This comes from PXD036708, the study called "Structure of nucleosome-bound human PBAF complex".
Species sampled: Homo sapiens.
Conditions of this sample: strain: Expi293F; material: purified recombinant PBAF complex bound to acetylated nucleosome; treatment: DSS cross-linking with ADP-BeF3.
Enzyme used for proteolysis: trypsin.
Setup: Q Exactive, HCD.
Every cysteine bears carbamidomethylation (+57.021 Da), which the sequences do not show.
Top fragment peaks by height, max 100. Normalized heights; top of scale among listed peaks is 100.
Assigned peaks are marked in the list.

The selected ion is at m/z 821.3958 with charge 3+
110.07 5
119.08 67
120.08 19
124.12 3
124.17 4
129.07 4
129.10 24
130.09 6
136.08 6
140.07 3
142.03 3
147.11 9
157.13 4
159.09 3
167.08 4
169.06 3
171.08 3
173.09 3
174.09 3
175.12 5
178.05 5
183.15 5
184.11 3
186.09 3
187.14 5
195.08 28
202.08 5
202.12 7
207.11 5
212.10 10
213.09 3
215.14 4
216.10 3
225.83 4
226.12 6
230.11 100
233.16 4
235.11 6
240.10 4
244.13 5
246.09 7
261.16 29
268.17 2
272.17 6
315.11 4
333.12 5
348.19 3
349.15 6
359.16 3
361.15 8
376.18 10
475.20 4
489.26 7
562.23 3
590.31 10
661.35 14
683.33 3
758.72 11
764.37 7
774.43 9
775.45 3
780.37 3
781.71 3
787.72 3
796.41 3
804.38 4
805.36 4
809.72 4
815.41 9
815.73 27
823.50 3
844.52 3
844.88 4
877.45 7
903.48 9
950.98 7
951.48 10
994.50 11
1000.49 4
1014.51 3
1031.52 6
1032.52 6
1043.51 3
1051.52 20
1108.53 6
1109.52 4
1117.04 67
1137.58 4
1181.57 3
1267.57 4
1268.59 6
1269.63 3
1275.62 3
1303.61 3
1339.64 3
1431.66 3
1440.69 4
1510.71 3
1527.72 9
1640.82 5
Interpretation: no confident match
Precursor neutral mass: 2461.166 Da